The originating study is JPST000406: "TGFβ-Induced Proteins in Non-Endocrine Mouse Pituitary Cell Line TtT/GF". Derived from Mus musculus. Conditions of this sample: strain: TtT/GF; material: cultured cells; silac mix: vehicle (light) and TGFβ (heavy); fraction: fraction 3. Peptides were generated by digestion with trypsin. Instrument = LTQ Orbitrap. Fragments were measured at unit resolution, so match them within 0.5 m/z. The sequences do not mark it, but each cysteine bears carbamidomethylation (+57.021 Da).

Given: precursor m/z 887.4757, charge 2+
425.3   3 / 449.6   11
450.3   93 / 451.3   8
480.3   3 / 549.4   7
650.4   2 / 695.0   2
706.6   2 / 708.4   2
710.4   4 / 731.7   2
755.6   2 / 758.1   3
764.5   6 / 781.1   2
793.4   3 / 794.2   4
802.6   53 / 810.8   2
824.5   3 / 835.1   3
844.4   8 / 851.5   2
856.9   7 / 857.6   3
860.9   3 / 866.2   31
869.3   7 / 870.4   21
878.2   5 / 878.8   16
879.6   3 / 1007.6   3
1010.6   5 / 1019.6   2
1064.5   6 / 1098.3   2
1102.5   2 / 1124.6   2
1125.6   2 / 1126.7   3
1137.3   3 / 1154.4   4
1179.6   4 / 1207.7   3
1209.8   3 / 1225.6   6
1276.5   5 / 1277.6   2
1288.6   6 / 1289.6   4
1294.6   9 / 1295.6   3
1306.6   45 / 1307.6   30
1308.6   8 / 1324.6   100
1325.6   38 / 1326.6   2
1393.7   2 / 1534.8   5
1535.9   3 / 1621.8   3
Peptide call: GLPLVDDGGWNTVPISK(+6.02), confident, 99%
Monoisotopic mass: 1772.9404 Da
Intensity explained: 65%
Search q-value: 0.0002
Protein's organism: Mus musculus
Neutral mass: 1772.937 Da
Identified fragments:
425.3   3 (?) / 449.6   11 (?)
450.3   93 (y4) / 451.3   8 (y4+i)
480.3   3 (b5) / 549.4   7 (y5)
650.4   2 (y6) / 695.0   2 (?)
706.6   2 (?) / 708.4   2 (?)
710.4   4 (b7) / 731.7   2 (?)
755.6   2 (?) / 758.1   3 (?)
764.5   6 (y7) / 781.1   2 (?)
793.4   3 (?) / 794.2   4 (?)
802.6   53 (y15^2) / 810.8   2 (?)
824.5   3 (b9) / 835.1   3 (?)
844.4   8 (?) / 851.5   2 (?)
856.9   7 (?) / 857.6   3 (?)
860.9   3 (?) / 866.2   31 (?)
869.3   7 (?) / 870.4   21 (?)
878.2   5 (?) / 878.8   16 (?)
879.6   3 (?) / 1007.6   3 (y9)
1010.6   5 (b10) / 1019.6   2 (?)
1064.5   6 (y10) / 1098.3   2 (?)
1102.5   2 (?) / 1124.6   2 (b11)
1125.6   2 (?) / 1126.7   3 (?)
1137.3   3 (?) / 1154.4   4 (?)
1179.6   4 (y11) / 1207.7   3 (b12-18)
1209.8   3 (?) / 1225.6   6 (b12)
1276.5   5 (?) / 1277.6   2 (?)
1288.6   6 (?) / 1289.6   4 (?)
1294.6   9 (y12) / 1295.6   3 (y12+i)
1306.6   45 (b13-18) / 1307.6   30 (?)
1308.6   8 (?) / 1324.6   100 (b13)
1325.6   38 (b13+i) / 1326.6   2 (?)
1393.7   2 (?) / 1534.8   5 (b15)
1535.9   3 (b15+i) / 1621.8   3 (b16)